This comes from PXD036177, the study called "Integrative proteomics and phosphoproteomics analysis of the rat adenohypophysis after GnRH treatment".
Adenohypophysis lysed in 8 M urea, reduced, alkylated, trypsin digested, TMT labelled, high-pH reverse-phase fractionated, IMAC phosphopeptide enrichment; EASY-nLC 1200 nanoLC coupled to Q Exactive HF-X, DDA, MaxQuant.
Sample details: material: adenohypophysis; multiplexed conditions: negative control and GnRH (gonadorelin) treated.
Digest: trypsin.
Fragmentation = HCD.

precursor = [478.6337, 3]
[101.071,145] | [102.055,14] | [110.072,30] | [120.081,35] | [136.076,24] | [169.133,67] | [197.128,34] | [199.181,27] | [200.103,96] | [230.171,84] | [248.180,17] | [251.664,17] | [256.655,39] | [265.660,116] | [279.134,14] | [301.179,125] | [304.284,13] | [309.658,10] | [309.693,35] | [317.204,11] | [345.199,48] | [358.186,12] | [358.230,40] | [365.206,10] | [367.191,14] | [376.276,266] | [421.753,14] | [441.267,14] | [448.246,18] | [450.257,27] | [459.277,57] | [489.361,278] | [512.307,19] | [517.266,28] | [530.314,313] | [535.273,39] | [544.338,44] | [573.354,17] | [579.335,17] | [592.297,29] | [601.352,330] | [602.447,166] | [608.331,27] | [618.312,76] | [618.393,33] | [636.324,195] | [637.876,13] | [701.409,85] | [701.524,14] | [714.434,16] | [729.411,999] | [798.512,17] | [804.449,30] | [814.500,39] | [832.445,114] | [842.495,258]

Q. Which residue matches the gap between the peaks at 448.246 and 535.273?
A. For a gap of 87.027, the match is serine (S), with residue mass 87.032.

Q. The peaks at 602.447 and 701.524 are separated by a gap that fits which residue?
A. Taking the difference yields 99.077, in agreement with valine (V), residue mass 99.068.

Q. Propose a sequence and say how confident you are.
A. (+229.16)-SMSTPVILK(+229.16) - very high, 99%

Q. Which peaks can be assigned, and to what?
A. 376.28 -> y1 +K(+229.16), 489.36 -> y2 +L, 602.45 -> y3 +I, 701.52 -> y4 +V, 317.20 -> b1 +(+229.16)-S, 448.25 -> b2 +M, 535.27 -> b3 +S, 636.32 -> b4 +T, 832.45 -> b6 +PV, 517.27 -> b3-18, 618.31 -> b4-18, 608.33 -> a4, 804.45 -> a6, 230.17 -> tag ion

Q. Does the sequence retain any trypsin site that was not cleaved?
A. The peptide contains none.

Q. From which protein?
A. Acyl-CoA thioesterase 9 (Acot9, F7ETS0), residues 430 to 438.

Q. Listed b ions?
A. b1, b2, b3, b4 and b6.

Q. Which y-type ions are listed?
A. y1, y2, y3 and y4.